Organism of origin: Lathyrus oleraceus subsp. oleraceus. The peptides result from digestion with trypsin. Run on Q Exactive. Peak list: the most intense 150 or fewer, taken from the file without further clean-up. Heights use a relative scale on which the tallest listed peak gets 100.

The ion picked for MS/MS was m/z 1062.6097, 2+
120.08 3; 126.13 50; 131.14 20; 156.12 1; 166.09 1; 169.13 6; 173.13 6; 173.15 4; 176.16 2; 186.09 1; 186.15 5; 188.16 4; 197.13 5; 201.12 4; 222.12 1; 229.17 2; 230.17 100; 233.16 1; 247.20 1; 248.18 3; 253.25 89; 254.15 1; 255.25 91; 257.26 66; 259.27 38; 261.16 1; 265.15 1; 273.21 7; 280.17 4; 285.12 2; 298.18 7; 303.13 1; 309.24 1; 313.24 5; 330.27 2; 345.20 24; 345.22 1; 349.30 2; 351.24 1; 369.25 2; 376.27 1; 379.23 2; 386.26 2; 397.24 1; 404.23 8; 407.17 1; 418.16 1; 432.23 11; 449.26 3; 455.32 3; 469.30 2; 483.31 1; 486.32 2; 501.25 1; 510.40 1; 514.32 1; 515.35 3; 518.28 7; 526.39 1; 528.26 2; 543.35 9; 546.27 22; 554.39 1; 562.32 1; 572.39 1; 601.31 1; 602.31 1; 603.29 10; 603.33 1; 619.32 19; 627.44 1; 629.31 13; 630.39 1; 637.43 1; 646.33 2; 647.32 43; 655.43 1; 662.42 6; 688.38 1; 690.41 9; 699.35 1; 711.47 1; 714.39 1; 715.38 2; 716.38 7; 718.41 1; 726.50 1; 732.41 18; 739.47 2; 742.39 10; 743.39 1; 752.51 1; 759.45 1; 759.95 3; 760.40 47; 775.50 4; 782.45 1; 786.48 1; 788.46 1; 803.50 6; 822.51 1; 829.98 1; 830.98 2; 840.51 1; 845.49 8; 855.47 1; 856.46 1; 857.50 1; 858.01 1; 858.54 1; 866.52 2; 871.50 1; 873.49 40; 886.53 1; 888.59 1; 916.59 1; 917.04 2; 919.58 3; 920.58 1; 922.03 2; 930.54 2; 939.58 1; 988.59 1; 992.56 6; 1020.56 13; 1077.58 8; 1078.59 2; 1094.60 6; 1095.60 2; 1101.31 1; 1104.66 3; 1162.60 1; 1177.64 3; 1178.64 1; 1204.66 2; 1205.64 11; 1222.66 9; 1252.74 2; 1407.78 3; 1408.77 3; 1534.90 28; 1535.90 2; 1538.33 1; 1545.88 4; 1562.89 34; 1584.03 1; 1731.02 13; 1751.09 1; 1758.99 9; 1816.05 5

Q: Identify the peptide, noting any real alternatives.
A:
* [TMT6plex]-DSNTLLFGQK[TMT6plex]PVTVF: firm, 99%

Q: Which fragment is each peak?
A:
| m/z | ion |
|---|---|
| 166.09 | y(1) |
| 265.15 | y(2) |
| 562.32 | y(5) |
| 919.58 | y(6) |
| 1104.66 | y(8) |
| 345.20 | b(1) |
| 432.23 | b(2) |
| 546.27 | b(3) |
| 647.32 | b(4) |
| 760.40 | b(5) |
| 873.49 | b(6) |
| 1020.56 | b(7) |
| 1077.58 | b(8) |
| 1205.64 | b(9) |
| 1562.89 | b(10) |
| 930.54 | b(13)^2+ |
| 528.26 | b(3)-H2O |
| 629.31 | b(4)-H2O |
| 742.39 | b(5)-H2O |
| 855.47 | b(6)-H2O |
| 856.46 | b(6)-NH3 |
| 1545.88 | b(10)-NH3 |
| 871.50 | b(12)-NH3^2+ |
| 922.03 | b(13)-NH3^2+ |
| 404.23 | a(2) |
| 518.28 | a(3) |
| 619.32 | a(4) |
| 732.41 | a(5) |
| 845.49 | a(6) |
| 992.56 | a(7) |
| 1177.64 | a(9) |
| 1534.90 | a(10) |
| 280.17 | int(PVT-H2O) |
| 285.12 | int(SNT-H2O) |
| 298.18 | int(PVT) |
| 303.13 | int(SNT) |
| 397.24 | int(PVTV) |
| 543.35 | int(GQK[TMT6plex]) |
| 554.39 | int(K[TMT6plex]PV) |
| 655.43 | int(K[TMT6plex]PVT) |
| 690.41 | int(FGQK[TMT6plex]) |
| 120.08 | immonium F |
| 230.17 | intact tag |
| 126.13 | reporter ion |
| 131.14 | reporter ion |
| 920.58 | y(6) 13C |
| 1078.59 | b(8) 13C |
| 1178.64 | a(9) 13C |
| 1535.90 | a(10) 13C |

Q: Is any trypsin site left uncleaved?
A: No missed sites.